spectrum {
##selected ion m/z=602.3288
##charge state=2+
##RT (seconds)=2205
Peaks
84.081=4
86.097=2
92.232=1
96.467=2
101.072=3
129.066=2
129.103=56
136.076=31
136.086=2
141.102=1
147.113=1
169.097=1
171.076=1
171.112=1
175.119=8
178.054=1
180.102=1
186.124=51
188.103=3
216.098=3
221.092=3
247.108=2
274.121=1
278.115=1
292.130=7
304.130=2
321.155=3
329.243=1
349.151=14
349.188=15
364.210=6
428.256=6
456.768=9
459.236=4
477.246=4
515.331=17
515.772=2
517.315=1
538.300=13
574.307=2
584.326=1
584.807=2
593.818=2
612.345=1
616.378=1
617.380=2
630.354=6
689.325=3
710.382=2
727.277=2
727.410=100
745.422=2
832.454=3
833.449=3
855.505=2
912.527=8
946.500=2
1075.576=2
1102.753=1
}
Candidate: GAYGKPN[+0.9840]GLVAR
Conf.: 0.99
Formula: C53H86N16O16; Matched intensity: 75%; Backbone bonds with an ion: 7 of 11; Precursor neutral mass: 1202.643 Da; Residues whose order the peaks leave open: G1-A2, G8-A11
Peak labels: [(175.119, "y1"), (515.331, "y5"), (630.354, "y6"), (727.410, "y7"), (364.210, "y7 2+"), (855.505, "y8"), (428.256, "y8 2+"), (912.527, "y9"), (456.768, "y9 2+"), (538.300, "y10 2+"), (129.066, "b2"), (292.130, "b3"), (349.151, "b4"), (477.246, "b5"), (689.325, "b7"), (710.382, "y7-NH3"), (274.121, "b3-H2O"), (459.236, "b5-H2O"), (101.072, "a2"), (321.155, "a4"), (593.818, "precursor-NH3 2+"), (171.112, "internal GL"), (186.124, "internal GK"), (221.092, "internal YG"), (349.188, "internal YGK"), (84.081, "imm(K-NH3)"), (86.097, "imm(L/I)"), (136.076, "imm(Y)")]

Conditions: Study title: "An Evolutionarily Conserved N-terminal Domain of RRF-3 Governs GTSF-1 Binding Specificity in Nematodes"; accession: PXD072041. Species in the dataset: Caenorhabditis briggsae and Pristionchus pacificus. For digestion, trypsin was used. Instrument = Q Exactive Plus; fragmentation = HCD.